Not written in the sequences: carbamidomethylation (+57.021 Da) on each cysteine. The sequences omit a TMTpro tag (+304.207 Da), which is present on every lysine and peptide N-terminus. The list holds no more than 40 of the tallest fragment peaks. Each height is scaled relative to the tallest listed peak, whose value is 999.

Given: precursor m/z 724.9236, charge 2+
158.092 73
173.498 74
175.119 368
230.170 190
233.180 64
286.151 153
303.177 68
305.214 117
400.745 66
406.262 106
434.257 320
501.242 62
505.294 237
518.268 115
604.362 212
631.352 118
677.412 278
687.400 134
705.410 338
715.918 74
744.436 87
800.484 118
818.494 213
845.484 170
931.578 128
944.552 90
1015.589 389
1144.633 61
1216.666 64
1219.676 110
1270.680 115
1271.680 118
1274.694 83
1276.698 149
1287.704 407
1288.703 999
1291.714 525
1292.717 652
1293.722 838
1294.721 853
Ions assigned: y1 175.119, y2 303.177, y4 518.268, y5 631.352, y6 744.436, y7 845.484, y8 944.552, y9 1015.589, b1 434.257, b2 505.294, b3 604.362, b4 705.410, b5 818.494, b6 931.578, y1-NH3 158.092, y2-NH3 286.151, y4-NH3 501.242, b4-H2O 687.400, b5-H2O 800.484, a1 406.262, a4 677.412, prec-H2O(2+) 715.918, whole tag 305.214
Leading candidate: EAVTILSQQR
Est. probability: 0.99
Modified residues: only the fixed ones
Elemental formula: C56[13C]7H110N16[15N]2O20
Monoisotopic mass: 1447.8319 Da
Explained intensity: 42%
Bond coverage: 8 of 9
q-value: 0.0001
Protein's organism: Rattus norvegicus
Residues the ladder does not order: S7-Q8

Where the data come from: Taxon: Rattus norvegicus. Sample details: material: whole brain. Peptides were produced with trypsin as the protease. MS instrument: Orbitrap Fusion | fragmentation: HCD.